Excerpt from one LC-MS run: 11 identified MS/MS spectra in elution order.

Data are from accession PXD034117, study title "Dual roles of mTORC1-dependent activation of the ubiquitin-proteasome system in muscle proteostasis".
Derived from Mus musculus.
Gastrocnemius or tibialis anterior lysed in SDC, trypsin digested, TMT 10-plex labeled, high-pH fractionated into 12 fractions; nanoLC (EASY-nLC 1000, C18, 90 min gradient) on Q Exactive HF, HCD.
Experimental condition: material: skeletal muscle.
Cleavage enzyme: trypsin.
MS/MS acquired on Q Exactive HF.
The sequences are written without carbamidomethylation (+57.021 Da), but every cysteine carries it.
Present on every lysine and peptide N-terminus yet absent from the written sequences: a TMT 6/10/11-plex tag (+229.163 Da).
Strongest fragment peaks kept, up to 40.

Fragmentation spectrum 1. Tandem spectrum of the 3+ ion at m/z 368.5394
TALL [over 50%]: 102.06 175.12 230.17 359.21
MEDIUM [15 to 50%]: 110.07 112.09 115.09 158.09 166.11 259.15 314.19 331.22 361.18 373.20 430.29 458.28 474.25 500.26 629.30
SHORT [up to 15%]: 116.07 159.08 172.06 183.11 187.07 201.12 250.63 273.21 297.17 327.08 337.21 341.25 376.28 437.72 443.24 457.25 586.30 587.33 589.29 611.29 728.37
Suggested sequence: EVEGERR
Assignment confidence: 99%
Formula: C42[13C]4H79N14[15N]O16 | Matched intensity: 76% | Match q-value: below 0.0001
Ion assignments:
102.06 → immonium E
112.09 → immonium R-NH3
158.09 → y1-NH3
159.08 → internal EG-CO
166.11 → y2^2
175.12 → y1
187.07 → internal EG
230.17 → whole tag
250.63 → y4-NH3^2
259.15 → y4^2
314.19 → y2-NH3
331.22 → y2
359.21 → b1
373.20 → y6^2
430.29 → a2
443.24 → y3-NH3
458.28 → b2
500.26 → y4-NH3
587.33 → b3
629.30 → y5-NH3
728.37 → y6-NH3

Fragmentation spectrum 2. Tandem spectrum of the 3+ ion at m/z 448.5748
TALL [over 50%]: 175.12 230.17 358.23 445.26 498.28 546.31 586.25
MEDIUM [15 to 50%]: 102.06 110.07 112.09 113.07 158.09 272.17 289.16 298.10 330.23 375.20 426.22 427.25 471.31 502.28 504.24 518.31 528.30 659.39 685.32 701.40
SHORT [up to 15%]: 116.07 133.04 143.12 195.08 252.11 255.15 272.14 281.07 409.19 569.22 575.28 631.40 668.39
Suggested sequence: QSTIVCHNR
Assignment confidence: 99%
Formula: C52[13C]4H95N18[15N]O17S | Matched intensity: 74% | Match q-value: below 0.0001 | From protein: DNA damage-binding protein 1 (Ddb1, Q3U1J4) | Location: 255-263
Ion assignments:
110.07 → immonium H
112.09 → immonium R-NH3
133.04 → immonium C(cam)
158.09 → y1-NH3
175.12 → y1
230.17 → whole tag
252.11 → internal HN
272.14 → y2-NH3
289.16 → y2
298.10 → internal CH
330.23 → a1
358.23 → b1
409.19 → y3-NH3
426.22 → y3
427.25 → b2-H2O
445.26 → b2
518.31 → a3
528.30 → b3-H2O
546.31 → b3
569.22 → y4-NH3
586.25 → y4
631.40 → a4
659.39 → b4
685.32 → y5

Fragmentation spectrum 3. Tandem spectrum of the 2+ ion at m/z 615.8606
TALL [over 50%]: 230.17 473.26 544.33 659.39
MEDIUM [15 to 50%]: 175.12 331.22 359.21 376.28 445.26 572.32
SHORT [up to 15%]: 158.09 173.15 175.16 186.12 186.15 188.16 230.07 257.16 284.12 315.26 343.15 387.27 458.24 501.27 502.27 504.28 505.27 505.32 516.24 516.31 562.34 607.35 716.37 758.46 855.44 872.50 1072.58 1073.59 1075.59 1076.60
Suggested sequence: ENVPGEK
Assignment confidence: 99%
Formula: C48[13C]8H93N11[15N]2O17 | Matched intensity: 77% | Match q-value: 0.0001 | From protein: SH3 domain-binding glutamic acid-rich protein (Sh3bgr, Q9WUZ7) | Location: 51-57
Ion assignments:
230.17 → whole tag
284.12 → internal PGE
331.22 → a1
359.21 → b1
376.28 → y1
445.26 → a2
473.26 → b2
505.32 → y2
544.33 → a3
562.34 → y3
572.32 → b3
607.35 → p-NH3^2
659.39 → y4
758.46 → y5
855.44 → b6
872.50 → y6

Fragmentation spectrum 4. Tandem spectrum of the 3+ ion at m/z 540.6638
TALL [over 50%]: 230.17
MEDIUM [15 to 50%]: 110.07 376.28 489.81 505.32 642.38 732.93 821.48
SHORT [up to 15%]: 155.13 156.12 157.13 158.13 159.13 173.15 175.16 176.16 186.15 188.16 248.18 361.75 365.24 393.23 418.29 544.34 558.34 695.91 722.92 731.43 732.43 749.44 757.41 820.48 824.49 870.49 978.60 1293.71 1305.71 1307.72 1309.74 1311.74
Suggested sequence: YKLDHEK
Assignment confidence: 95%
Competing matches: YLKDHEK, probability 5%
Formula: C66[13C]12H125N14[15N]3O19 | Matched intensity: 59% | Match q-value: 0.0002 | From protein: Nebulin (Neb, A0A571BF58) | Location: 4732-4738
Ion assignments (first sequence):
110.07 → immonium H
230.17 → whole tag
365.24 → a1
376.28 → y1
393.23 → b1
489.81 → b4^2
505.32 → y2
558.34 → b5^2
642.38 → y3
757.41 → y4
870.49 → y5
978.60 → b4

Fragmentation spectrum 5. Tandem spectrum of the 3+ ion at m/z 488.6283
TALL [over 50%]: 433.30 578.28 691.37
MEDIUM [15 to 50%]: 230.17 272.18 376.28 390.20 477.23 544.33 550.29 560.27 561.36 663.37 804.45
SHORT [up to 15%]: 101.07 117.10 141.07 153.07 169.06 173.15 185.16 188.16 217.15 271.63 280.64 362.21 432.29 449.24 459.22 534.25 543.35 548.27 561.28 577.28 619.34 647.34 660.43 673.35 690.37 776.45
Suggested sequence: CSTILVQGK
Assignment confidence: 99%
Formula: C58[13C]8H116N14[15N]2O18S | Matched intensity: 86% | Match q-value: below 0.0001 | From protein: Sodium/potassium-transporting ATPase subunit alpha-2 (Atp1a2, Q6PIE5) | Location: 515-523
Ion assignments:
101.07 → immonium Q
217.15 → y2^2
230.17 → whole tag
362.21 → a1
376.28 → y1
390.20 → b1
433.30 → y2
449.24 → a2
459.22 → b2-H2O
477.23 → b2
543.35 → y3-H2O
544.33 → y3-NH3
550.29 → a3
560.27 → b3-H2O
561.36 → y3
578.28 → b3
660.43 → y4
663.37 → a4
673.35 → b4-H2O
691.37 → b4
776.45 → a5
804.45 → b5

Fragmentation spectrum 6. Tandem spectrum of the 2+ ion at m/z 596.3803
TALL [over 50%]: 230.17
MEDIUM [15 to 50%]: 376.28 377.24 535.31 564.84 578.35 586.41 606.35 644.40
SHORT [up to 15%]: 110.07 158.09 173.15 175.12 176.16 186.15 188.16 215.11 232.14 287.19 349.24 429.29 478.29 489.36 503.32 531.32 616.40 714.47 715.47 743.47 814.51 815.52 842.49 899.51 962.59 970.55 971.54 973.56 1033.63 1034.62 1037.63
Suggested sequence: FTGAPLK
Assignment confidence: 99%
Formula: C51[13C]8H96N10[15N]2O13 | Matched intensity: 58% | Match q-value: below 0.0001 | From protein: Metaxin-1 (Mtx1, P47802) | Location: 32-38
Ion assignments:
230.17 → whole tag
349.24 → a1
376.28 → y1
377.24 → b1
478.29 → b2
489.36 → y2
535.31 → b3
578.35 → a4
586.41 → y3
606.35 → b4
714.47 → y5
815.52 → y6

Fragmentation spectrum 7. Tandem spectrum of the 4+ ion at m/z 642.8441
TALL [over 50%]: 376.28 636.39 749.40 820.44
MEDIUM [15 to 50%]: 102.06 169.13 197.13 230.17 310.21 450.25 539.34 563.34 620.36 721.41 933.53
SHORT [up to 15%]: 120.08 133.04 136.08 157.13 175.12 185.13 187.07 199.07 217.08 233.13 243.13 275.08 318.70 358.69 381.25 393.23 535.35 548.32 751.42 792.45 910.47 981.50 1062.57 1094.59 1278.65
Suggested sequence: YGIGEALESEPVIACNPYK
Assignment confidence: 99%
Formula: C110[13C]8H184N24[15N]2O35S | Matched intensity: 94% | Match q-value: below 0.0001 | From protein: Titin (Ttn, A2ASS6) | Location: 26671-26689
Ion assignments:
102.06 → immonium E
133.04 → immonium C(cam)
136.08 → immonium Y
157.13 → internal AL-CO
169.13 → internal PV-CO
185.13 → internal AL
187.07 → internal GE
197.13 → internal PV
199.07 → internal ES-H2O
217.08 → internal ES
230.17 → whole tag
243.13 → internal LE
275.08 → internal CN
310.21 → internal PVI
318.70 → y3^2
376.28 → y1
381.25 → internal PVIA
393.23 → b1
450.25 → b2
535.35 → a3
539.34 → y2
563.34 → b3
620.36 → b4
636.39 → y3
721.41 → a5
749.40 → b5
792.45 → a6
820.44 → b6
910.47 → y5
933.53 → b7
981.50 → y6
1062.57 → b8
1094.59 → y7
1278.65 → b10

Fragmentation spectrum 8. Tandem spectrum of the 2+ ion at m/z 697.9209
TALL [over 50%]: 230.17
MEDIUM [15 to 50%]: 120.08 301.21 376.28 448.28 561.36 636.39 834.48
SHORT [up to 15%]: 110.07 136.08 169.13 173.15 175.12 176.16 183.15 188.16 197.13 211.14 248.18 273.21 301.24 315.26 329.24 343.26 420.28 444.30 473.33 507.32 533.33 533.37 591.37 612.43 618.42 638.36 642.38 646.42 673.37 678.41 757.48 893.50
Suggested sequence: AFLPVMMK
Assignment confidence: 99%
Formula: C60[13C]8H113N11[15N]2O13S2 | Matched intensity: 66% | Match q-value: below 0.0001 | From protein: Estradiol 17-beta-dehydrogenase 11 (Hsd17b11, Q9EQ06) | Location: 154-161
Ion assignments:
120.08 → immonium F
169.13 → internal PV-CO
183.15 → internal LP-CO
197.13 → internal PV
211.14 → internal LP
230.17 → whole tag
273.21 → a1
301.21 → b1
376.28 → y1
420.28 → a2
448.28 → b2
507.32 → y2
533.37 → a3
561.36 → b3
638.36 → y3
757.48 → b5
834.48 → y5

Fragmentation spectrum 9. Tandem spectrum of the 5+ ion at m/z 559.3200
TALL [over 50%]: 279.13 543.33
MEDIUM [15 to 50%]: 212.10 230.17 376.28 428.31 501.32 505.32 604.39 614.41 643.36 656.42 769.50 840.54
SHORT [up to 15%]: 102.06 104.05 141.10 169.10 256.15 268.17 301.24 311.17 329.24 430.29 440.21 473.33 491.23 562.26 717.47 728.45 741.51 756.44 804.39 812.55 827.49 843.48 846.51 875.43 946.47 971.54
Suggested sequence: ISAINDAGVGEPAVIPNVEIVEK
Assignment confidence: 90%
Formula: C119[13C]8H212N28[15N]2O39 | Matched intensity: 36% | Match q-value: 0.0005 | From protein: Titin (Ttn, A2ASS6) | Location: 22537-22559
Ion assignments:
102.06 → immonium E
230.17 → whole tag
268.17 → internal PAV
311.17 → internal PNV
376.28 → y1
430.29 → b2
440.21 → internal PNVE
473.33 → a3
501.32 → b3
505.32 → y2
604.39 → y3
614.41 → b4
717.47 → y4
728.45 → b5
843.48 → b6
846.51 → y5
971.54 → b8

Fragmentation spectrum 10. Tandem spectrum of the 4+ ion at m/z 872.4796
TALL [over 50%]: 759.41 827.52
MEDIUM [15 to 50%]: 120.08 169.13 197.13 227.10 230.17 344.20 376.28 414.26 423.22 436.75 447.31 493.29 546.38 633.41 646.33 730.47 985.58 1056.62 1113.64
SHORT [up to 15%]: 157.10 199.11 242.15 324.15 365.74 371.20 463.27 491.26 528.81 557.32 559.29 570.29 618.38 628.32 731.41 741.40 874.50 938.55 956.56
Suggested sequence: EAESLLLAGVEVPEPVFFCTIEPPSVAK
Assignment confidence: 90%
Formula: C155[13C]8H258N32[15N]2O47S | Matched intensity: 87% | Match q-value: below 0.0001 | From protein: Ribosome-releasing factor 2, mitochondrial (Gfm2, Q8R2Q4) | Location: 473-500
Ion assignments:
120.08 → immonium F
157.10 → internal GV
169.13 → internal VP-CO
197.13 → internal VP
199.11 → internal PE-CO
227.10 → internal PE
230.17 → whole tag
242.15 → internal LAG
324.15 → internal PEP
344.20 → internal PVF
365.74 → y5^2
376.28 → y1
414.26 → y6^2
423.22 → internal VPEP
447.31 → y2
491.26 → internal PVFF
546.38 → y3
559.29 → b3
570.29 → internal PEPVF
628.32 → b4-H2O
633.41 → y4
646.33 → b4
730.47 → y5
741.40 → b5-H2O
759.41 → b5
827.52 → y6
938.55 → y7-H2O
956.56 → y7
985.58 → b7
1056.62 → b8
1113.64 → b9

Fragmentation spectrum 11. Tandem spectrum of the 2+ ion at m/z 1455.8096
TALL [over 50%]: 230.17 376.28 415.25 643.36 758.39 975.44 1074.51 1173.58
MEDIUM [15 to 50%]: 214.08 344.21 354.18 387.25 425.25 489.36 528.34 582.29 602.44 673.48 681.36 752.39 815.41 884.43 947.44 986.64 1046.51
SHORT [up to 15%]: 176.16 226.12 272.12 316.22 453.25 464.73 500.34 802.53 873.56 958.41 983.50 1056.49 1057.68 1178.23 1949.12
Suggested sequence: NAIDDGCVVPGAGAVEVALAEALIK
Assignment confidence: 99%
Formula: C122[13C]8H218N30[15N]2O40S | Matched intensity: 86% | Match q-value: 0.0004 | From protein: T-complex protein 1 subunit zeta (Cct6a, P80317) | Location: 400-424
Ion assignments:
226.12 → internal PGA
230.17 → whole tag
272.12 → internal AEA
316.22 → a1
344.21 → b1
354.18 → internal PGAGA
376.28 → y1
387.25 → a2
415.25 → b2
453.25 → internal PGAGAV
489.36 → y2
500.34 → a3
528.34 → b3
602.44 → y3
643.36 → b4
673.48 → y4
758.39 → b5
802.53 → y5
815.41 → b6
873.56 → y6
947.44 → a7
958.41 → b7-NH3
975.44 → b7
986.64 → y7
1046.51 → a8
1056.49 → b8-H2O
1057.68 → y8
1074.51 → b8
1173.58 → b9